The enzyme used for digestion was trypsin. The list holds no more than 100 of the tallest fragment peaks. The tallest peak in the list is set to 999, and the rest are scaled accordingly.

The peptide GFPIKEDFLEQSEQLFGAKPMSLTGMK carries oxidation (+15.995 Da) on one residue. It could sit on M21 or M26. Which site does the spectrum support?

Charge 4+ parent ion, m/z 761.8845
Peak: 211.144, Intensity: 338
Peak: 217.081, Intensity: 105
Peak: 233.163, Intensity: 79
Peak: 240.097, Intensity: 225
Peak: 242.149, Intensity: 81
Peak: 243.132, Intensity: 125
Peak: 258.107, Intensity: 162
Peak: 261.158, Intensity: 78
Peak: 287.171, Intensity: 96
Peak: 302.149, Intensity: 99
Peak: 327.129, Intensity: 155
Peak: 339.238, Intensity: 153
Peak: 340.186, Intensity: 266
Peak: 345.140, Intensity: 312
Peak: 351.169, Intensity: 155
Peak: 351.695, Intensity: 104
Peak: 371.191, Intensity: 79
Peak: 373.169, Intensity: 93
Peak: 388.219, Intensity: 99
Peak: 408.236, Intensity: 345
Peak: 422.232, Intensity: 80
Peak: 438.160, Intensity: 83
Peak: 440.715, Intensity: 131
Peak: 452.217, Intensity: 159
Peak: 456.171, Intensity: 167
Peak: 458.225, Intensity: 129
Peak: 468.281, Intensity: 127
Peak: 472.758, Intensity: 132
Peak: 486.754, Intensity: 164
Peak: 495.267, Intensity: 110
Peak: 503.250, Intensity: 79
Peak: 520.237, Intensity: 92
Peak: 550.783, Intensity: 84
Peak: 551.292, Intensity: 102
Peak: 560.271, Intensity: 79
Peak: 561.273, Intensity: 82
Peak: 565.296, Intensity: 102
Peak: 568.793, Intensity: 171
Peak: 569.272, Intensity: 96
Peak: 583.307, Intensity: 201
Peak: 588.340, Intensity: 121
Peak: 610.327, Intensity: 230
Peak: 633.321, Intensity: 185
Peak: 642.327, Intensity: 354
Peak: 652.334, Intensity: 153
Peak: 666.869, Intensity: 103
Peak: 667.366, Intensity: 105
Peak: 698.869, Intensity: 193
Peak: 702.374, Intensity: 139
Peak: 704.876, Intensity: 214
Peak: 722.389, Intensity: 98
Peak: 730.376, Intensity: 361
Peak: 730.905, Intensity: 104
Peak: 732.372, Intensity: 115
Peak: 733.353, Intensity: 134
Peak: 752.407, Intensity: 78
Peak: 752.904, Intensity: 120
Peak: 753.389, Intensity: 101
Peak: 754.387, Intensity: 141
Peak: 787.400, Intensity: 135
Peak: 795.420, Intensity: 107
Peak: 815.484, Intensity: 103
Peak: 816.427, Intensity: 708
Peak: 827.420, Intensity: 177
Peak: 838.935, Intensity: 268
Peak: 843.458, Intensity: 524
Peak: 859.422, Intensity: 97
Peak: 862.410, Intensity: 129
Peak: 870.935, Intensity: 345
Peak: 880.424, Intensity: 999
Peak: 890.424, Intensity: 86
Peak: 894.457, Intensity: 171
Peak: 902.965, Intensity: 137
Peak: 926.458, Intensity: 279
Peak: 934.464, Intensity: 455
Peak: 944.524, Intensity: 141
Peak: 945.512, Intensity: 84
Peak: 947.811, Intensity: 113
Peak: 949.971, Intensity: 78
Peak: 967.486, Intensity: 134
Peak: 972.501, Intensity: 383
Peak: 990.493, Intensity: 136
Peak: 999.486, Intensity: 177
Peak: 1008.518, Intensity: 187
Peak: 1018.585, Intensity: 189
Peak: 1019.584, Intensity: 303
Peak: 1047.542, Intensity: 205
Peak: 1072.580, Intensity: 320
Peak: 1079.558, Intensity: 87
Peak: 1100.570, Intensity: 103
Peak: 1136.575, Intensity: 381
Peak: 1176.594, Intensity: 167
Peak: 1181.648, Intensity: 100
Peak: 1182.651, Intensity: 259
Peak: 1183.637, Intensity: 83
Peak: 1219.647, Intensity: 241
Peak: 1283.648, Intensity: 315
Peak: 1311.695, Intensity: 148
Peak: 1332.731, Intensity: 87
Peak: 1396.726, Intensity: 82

With the modification on M26 there is a fit to y3 at 351.169, y4 at 452.217 and y6 at 652.334; with it on M21 there is not. The modification is assigned to M26: GFPIKEDFLEQSEQLFGAKPMSLTGM(+15.99)K.

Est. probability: 0.99
Fragment annotation:
y3: 351.169
y4: 452.217
y5: 565.296
y6: 652.334
y8: 880.424
y8^2: 440.715
y9: 1008.518
y10: 1079.558
y11: 1136.575
y11^2: 568.793
y12: 1283.648
y12^2: 642.327
y13: 1396.726
y13^2: 698.869
y15^2: 827.420
y16^2: 870.935
y18^2: 999.486
b3: 302.149
b7: 787.400
b8: 934.464
b9: 1047.542
b10: 1176.594
y3-CH4SO: 287.171
y4-CH4SO: 388.219
y8-CH4SO: 816.427
y8-H2O: 862.410
y9-CH4SO: 944.524
y11-CH4SO: 1072.580
y12-CH4SO: 1219.647
y12-CH4SO^2: 610.327
y12-H2O^2: 633.321
y13-CH4SO: 1332.731
y13-CH4SO^2: 666.869
y14-NH3^2: 754.387
y15-CH4SO^2: 795.420
y16-CH4SO^2: 838.935
y17-NH3^2: 926.458
y18-CH4SO^2: 967.486
internal EQS-H2O: 327.129
internal PIK: 339.238
internal EQS: 345.140
internal LEQ: 371.191
internal KED: 373.169
internal LEQS: 458.225
internal PIKE: 468.281
internal KEDF: 520.237
internal PIKED: 583.307
internal PIKEDF: 730.376
y13-CH4SO^2 isotope: 667.366